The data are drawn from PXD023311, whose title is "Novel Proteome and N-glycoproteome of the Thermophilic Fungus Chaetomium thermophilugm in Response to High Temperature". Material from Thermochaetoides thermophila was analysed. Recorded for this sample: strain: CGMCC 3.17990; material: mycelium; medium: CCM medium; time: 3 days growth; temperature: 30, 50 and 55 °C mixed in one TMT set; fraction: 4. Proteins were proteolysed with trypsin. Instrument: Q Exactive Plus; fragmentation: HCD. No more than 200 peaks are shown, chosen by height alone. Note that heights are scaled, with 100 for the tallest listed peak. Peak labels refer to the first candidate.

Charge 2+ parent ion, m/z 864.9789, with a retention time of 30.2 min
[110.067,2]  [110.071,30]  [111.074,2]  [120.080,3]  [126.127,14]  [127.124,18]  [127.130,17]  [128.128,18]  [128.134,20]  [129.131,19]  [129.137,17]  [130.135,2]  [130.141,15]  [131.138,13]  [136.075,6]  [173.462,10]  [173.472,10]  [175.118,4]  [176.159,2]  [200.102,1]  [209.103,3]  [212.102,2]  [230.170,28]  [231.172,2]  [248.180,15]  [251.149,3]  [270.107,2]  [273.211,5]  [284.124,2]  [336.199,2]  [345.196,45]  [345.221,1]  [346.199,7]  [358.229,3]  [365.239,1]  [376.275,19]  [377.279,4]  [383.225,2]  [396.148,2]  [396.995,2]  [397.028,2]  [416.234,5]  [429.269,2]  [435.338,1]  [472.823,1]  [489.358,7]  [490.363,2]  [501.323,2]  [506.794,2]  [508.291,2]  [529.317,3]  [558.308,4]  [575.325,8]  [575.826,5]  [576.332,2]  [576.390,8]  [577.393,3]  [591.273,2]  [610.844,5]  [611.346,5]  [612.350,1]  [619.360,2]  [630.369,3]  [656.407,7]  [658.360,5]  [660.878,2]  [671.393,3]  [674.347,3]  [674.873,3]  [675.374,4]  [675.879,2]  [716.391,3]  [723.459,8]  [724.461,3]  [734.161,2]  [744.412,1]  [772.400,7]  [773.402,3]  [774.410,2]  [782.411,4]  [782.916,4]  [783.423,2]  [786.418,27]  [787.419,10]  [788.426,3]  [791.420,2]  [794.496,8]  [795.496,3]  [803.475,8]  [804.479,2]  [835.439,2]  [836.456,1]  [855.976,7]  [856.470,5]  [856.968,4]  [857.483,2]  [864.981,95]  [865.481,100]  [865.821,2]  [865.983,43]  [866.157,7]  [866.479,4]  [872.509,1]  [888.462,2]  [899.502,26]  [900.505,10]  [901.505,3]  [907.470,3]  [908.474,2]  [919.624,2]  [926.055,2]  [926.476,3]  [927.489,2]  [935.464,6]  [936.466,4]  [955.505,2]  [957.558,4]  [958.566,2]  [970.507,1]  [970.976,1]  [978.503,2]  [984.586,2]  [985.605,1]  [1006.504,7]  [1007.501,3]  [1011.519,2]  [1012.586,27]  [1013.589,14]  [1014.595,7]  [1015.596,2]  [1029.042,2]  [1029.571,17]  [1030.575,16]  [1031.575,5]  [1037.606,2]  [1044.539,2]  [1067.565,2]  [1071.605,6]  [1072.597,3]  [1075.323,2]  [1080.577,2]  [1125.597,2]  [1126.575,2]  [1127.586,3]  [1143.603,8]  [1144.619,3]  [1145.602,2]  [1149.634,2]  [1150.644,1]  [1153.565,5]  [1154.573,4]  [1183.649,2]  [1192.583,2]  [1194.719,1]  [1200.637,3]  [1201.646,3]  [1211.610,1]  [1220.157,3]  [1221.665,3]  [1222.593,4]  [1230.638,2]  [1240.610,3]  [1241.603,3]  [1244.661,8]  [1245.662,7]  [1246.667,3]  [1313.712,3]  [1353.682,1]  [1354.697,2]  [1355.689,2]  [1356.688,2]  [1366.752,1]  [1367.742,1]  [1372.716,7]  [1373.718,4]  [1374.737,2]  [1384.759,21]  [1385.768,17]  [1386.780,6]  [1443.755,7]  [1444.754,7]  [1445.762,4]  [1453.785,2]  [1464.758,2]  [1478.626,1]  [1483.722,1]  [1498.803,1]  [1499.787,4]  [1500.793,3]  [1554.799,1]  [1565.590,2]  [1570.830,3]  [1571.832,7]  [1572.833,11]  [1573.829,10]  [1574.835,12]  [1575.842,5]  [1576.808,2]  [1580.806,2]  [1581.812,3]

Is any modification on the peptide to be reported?
Yes. Reportable: a TMT 6/10/11-plex tag on the N-terminus, deamidation on N1 and a TMT 6/10/11-plex tag on K11.

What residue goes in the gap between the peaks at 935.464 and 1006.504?
For a gap of 71.040, the match is alanine (A), with residue mass 71.037.

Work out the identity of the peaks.
y1 +K(tmt) = 376.275; y2 +L = 489.358; y3 +S = 576.390; y4 +F = 723.459; y5 +A = 794.496; y6 +Y = 957.558; y7 +N = 1071.605; y8 +E = 1200.637; y10 +AL = 1384.759; b1 +(tmt)-N(deam) = 345.196; b2 +A = 416.234; b3 +L = 529.317; b4 +E = 658.360; b5 +N = 772.400; b6 +Y = 935.464; b7 +A = 1006.504; b8 +F = 1153.565; b9 +S = 1240.610; b10 +L = 1353.682; y10-H2O = 1366.752; b9-H2O = 1222.593; a3 = 501.323; a6 = 907.470; a7 = 978.503; parent-H2O 2+ = 855.976; parent 2+ = 864.981; imm F = 120.080; imm Y = 136.075; whole tag = 230.170; reporter = 126.127; reporter = 127.124; reporter = 127.130; reporter = 128.128; reporter = 128.134; reporter = 129.131; reporter = 129.137; reporter = 130.135; reporter = 130.141; reporter = 131.138; whole tag iso1 = 231.172; b1 iso1 = 346.199; y1 iso1 = 377.279; y2 iso1 = 490.363; y3 iso1 = 577.393; y4 iso1 = 724.461; b5 iso1 = 773.402; b5 iso2 = 774.410; y5 iso1 = 795.496; parent 2+ iso1 = 865.481; parent 2+ iso2 = 865.983; parent 2+ iso3 = 866.479; a6 iso1 = 908.474; b6 iso1 = 936.466; y6 iso1 = 958.566; b7 iso1 = 1007.501; b8 iso1 = 1154.573; y8 iso1 = 1201.646; b10 iso1 = 1354.697; b10 iso2 = 1355.689; b10 iso3 = 1356.688; y10 iso1 = 1385.768; y10 iso2 = 1386.780

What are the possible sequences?
(tmt)-N(deam)ALENYAFSLK(tmt)
Estimated confidence: 0.99
Lower-ranked matches: none

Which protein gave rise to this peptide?
Endoplasmic reticulum chaperone BiP (CTHT_0044200, G0S916, Chaetomium thermophilum), residues 573 to 583.

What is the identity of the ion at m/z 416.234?
m/z 416.234 is labelled b2, which refers to the first 2 residues (NA), charge 1+.